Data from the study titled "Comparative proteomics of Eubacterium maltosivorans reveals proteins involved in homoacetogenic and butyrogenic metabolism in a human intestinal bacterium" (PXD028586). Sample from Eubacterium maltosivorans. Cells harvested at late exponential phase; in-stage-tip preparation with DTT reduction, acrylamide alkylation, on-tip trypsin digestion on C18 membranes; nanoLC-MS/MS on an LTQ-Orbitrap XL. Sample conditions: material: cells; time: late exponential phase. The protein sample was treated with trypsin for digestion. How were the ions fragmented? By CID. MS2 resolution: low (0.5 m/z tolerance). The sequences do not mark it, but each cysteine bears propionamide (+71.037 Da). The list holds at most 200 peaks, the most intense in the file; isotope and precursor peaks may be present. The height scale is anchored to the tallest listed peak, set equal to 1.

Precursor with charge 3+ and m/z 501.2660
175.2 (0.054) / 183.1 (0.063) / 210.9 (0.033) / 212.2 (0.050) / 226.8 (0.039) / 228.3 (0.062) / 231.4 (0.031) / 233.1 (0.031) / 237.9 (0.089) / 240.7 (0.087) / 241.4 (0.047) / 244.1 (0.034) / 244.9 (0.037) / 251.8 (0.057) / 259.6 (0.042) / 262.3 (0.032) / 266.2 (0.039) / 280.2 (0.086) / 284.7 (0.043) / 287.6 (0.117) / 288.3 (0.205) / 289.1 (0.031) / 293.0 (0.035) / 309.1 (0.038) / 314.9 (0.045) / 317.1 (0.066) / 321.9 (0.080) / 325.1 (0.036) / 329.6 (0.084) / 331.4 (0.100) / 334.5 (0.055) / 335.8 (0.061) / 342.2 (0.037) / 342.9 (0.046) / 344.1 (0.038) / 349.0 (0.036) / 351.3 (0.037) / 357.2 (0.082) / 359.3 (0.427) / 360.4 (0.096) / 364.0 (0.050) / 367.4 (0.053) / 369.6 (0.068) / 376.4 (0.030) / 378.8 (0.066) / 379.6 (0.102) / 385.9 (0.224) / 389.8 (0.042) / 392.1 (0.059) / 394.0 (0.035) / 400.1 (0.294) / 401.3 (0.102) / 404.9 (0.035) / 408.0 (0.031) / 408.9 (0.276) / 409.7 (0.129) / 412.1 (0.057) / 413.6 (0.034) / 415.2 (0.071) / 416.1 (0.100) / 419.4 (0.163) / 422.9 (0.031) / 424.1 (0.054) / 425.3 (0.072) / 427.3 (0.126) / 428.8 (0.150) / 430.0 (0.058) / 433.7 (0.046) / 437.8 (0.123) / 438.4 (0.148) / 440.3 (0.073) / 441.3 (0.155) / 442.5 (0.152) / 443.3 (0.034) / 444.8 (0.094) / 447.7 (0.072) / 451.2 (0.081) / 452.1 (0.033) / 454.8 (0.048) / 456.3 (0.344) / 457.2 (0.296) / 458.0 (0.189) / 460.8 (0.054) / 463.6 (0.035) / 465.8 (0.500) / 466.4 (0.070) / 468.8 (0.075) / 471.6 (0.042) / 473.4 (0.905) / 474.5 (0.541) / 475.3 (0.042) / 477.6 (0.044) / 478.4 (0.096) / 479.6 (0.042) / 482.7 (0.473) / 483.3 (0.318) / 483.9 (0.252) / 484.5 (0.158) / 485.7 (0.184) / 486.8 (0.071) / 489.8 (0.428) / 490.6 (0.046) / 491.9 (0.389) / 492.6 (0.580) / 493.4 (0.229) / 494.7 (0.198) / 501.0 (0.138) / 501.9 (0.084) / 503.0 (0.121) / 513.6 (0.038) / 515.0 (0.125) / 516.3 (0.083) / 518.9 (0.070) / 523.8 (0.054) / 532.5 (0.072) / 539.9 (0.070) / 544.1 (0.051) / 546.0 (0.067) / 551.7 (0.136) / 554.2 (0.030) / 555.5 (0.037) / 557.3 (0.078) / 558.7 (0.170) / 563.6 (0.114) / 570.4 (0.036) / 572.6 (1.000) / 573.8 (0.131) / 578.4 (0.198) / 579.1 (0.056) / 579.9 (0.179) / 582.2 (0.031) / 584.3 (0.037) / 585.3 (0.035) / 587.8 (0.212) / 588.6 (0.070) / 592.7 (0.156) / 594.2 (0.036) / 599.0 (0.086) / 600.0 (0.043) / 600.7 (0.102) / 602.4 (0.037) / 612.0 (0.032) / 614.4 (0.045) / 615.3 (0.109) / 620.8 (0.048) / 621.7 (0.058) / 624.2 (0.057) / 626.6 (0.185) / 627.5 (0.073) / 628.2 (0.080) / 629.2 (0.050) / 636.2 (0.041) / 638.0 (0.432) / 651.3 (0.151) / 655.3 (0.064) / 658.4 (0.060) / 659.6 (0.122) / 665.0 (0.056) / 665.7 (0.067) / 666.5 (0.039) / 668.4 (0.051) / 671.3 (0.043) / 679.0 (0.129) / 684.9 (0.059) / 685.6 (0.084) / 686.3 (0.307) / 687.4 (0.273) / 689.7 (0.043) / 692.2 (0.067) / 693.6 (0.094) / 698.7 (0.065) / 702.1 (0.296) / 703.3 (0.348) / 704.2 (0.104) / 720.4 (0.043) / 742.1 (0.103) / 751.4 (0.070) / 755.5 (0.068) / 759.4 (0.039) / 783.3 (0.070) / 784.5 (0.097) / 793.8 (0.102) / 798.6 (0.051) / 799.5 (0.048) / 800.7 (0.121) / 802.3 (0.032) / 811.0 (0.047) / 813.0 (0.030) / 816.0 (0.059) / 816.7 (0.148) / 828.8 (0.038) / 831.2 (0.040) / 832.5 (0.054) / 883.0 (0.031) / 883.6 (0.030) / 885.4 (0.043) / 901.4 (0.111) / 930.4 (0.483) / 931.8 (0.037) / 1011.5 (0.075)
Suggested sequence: VKDLTEN(+0.98)EVNALR
How sure: 75%
Not ruled out: VKDLTENEVN(+0.98)ALR 15%
Same sequence; the site is what is uncertain.
Precursor neutral mass: 1500.776 Da
Annotation, taking the likeliest candidate:
175.2 y1+
288.3 y2+
359.3 y3+
408.9 y7++
638.0 y11++
702.1 y12++
456.3 b4+
557.3 b5+
686.3 b6+
930.4 b8+
465.8 b8++
473.4 y4+ or y8++
572.6 b10++ or y5+
360.4 y3+ 13C